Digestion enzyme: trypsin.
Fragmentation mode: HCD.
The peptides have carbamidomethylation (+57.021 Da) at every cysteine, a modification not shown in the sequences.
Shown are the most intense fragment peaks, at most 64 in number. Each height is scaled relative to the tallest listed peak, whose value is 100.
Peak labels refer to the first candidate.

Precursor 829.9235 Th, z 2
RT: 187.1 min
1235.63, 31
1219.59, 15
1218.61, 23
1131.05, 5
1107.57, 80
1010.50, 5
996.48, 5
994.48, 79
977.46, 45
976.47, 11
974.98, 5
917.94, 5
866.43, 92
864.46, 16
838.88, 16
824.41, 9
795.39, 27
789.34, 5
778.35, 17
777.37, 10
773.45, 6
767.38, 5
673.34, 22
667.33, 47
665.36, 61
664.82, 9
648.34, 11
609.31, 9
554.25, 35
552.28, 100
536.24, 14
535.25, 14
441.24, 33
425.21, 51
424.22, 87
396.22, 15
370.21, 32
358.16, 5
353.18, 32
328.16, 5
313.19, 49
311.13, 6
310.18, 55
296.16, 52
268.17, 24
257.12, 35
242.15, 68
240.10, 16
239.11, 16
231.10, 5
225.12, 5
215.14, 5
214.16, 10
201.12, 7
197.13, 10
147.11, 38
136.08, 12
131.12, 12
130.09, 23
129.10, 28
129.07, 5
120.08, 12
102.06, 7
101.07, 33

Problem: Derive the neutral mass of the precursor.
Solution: 1657.832 Da, found by subtracting 1.00728 from the m/z and multiplying the difference by 2.

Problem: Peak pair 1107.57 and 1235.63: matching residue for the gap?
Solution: gap=128.06; residue=glutamine (Q); residue mass=128.06

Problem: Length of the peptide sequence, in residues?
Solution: 14 residues.

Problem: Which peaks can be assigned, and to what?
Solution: y1 +K 147.11; y2 +Y 310.18; y3 +D 425.21; y4 +E 554.25; y5 +L 667.33; y6 +Q 795.39; y7 +A 866.43; y8 +Q 994.48; y9 +L 1107.57; y10 +Q 1235.63; b3 +[-17.0265]-QAL 296.16; b4 +Q 424.22; b5 +Q 552.28; b6 +L 665.36; b8 +QA 864.46; y1-H2O 129.10; y1-NH3 130.09; y4-H2O 536.24; y6-H2O 777.37; y8-H2O 976.47; y8-NH3 977.46; y10-NH3 1218.61; y10-H2O++ 609.31; y11-H2O++ 673.34; b5-NH3 535.25; b6-NH3 648.34; a3 268.17; a4 396.22; int. LQ-CO 214.16; int. LQ 242.15; int. QQ 257.12; int. ALQ 313.19; int. QAQ 328.16; int. LED 358.16; int. LQQ 370.21; int. ALQQ 441.24; imm(Q) 101.07; imm(E) 102.06; imm(Y) 136.08

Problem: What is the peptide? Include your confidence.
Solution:
1. [-17.0265]-QALQQLQAQLEDYK (confidence 0.99)

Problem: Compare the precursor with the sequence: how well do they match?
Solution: The theoretical value, m/z 829.9229, yields a relative error of +0.8 ppm.

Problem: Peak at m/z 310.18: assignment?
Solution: m/z 310.18 is identified as y2, representing the last 2 residues (YK), charge 1+.